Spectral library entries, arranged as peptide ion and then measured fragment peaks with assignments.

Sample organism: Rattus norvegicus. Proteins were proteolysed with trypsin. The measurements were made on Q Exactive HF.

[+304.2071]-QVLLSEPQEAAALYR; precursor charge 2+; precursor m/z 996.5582
175.119=5 = y1+ | 226.118=1 = internal-PQ | 230.170=3 | 233.180=1 |
305.214=3 = intact tag | 321.155=1 = y2-NH3+ | 338.182=1 = y2+ | 355.161=2 = internal-EPQ |
405.278=3 = a1+ | 426.198=2 = internal-PQEA | 433.272=17 = b1+ | 451.266=1 = y3+ |
497.235=1 = internal-PQEAA | 504.346=3 = a2+ | 522.303=2 = y4+ | 532.341=12 = b2+ |
568.272=1 = internal-PQEAAA | 593.340=1 = y5+ | 617.430=2 = a3+ | 645.425=14 = b3+ |
664.377=7 = y6+ | 730.514=1 = a4+ | 758.509=10 = b4+ | 793.420=1 = y7+ |
827.530=1 = b5-H2O+ | 845.541=4 = b5+ | 946.589=1 = a6+ | 956.572=4 = b6-H2O+ |
974.584=12 = b6+ | 987.552=2 = p-H2O++ | 1001.505=2 = y9-NH3+ | 1018.531=30 = y9+ |
1147.574=5 = y10+ | 1234.606=17 = y11+ | 1328.738=1 = b9+ | 1347.690=14 = y12+ |
1399.775=2 = b10+ | 1460.774=15 = y13+ | 1559.842=12 = y14+ | 1687.902=2 |
1759.935=2 | 1762.945=3 | 1813.947=3 | 1817.963=5 |
1830.969=26 | 1835.985=41 | 1859.966=2 | 1864.981=1 |
1975.083=4 | 1991.104=100
Match confidence: secure, 99%

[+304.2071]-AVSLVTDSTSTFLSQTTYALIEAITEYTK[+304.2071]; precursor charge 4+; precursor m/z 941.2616
120.081=13 = immonium F | 136.076=10 = immonium Y | 171.076=6 | 217.082=4 = internal-TD |
230.170=4 | 231.097=3 = internal-TE | 243.134=3 = internal-IE | 286.103=10 = internal-TDS-H2O |
304.114=3 = internal-TDS | 305.214=4 = intact tag | 318.144=3 = internal-STF-H2O | 336.156=4 = internal-STF |
348.256=6 = a1+ | 376.251=5 = b1+ | 387.151=3 | 451.319=39 = y1+ |
475.320=9 = b2+ | 544.341=6 = b3-H2O+ | 552.367=46 = y2+ | 562.352=15 = b3+ |
634.282=4 | 657.425=12 = b4-H2O+ | 675.436=61 = b4+ | 715.431=48 = y3+ |
747.367=4 | 765.377=5 | 773.501=3 | 774.504=100 = b5+ |
826.463=4 = y4-H2O+ | 844.474=22 = y4+ | 857.541=15 = b6-H2O+ | 860.452=3 |
875.551=34 = b6+ | 927.509=4 = y5-H2O+ | 945.520=41 = y5+ | 972.568=11 = b7-H2O+ |
990.579=28 = b7+ | 1054.629=3 | 1058.603=19 = y6+ | 1077.611=23 = b8+ |
1129.642=9 = y7+ | 1132.653=3 | 1142.636=7 | 1160.647=45 = b9-H2O+ |
1178.659=12 = b9+ | 1229.669=11 | 1240.674=4 = y8-H2O+ | 1247.678=13 = b10-H2O+ |
1258.685=13 = y8+ | 1265.690=3 = b10+ | 1294.696=6 | 1312.706=7 |
1330.717=15 | 1348.727=17 = b11-H2O+ | 1366.738=3 = b11+ | 1371.768=7 = y9+ |
1477.785=5 | 1484.850=3 = y10+ | 1495.799=13 = b12-H2O+ | 1513.806=3 = b12+ |
1590.871=4 | 1626.891=6 = b13+ | 1972.034=4 | 2008.054=4
Match confidence: secure, 99%

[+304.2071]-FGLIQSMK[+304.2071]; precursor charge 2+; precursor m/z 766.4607
110.071=2 | 120.081=2 = immonium F | 175.119=1 | 179.170=2 |
230.170=10 | 232.177=4 | 233.180=7 | 248.194=1 |
305.214=11 = intact tag | 323.225=3 | 348.257=2 | 388.288=4 |
424.288=8 = a1+ | 451.320=18 = y1+ | 452.283=17 = b1+ | 509.304=16 = b2+ |
546.339=1 | 582.361=10 = y2+ | 594.394=12 = a3+ | 620.286=1 |
622.388=35 = b3+ | 669.392=23 = y3+ | 707.478=5 = a4+ | 735.472=27 = b4+ |
752.499=3 | 757.456=2 = p-H2O++ | 757.948=2 = p-NH3++ | 779.440=3 = y4-H2O+ |
780.425=8 = y4-NH3+ | 797.451=23 = y4+ | 835.535=3 = a5+ | 848.470=1 |
863.531=21 = b5+ | 910.535=15 = y5+ | 919.509=1 | 920.502=2 |
922.573=2 = a6+ | 924.521=2 | 932.551=4 = b6-H2O+ | 950.563=12 = b6+ |
1023.620=3 = y6+ | 1053.612=2 = a7+ | 1063.594=5 = b7-H2O+ | 1066.571=2 |
1070.578=2 | 1079.638=14 | 1081.601=6 = b7+ | 1099.613=3 |
1139.604=3 | 1145.625=3 | 1211.643=1 | 1227.709=7 |
1299.743=6 | 1302.754=5 | 1341.756=1 | 1344.765=2 |
1353.760=7 | 1356.769=8 | 1370.779=63 | 1374.792=100 |
1401.781=3 | 1531.916=93 = p+
Match confidence: secure, 99%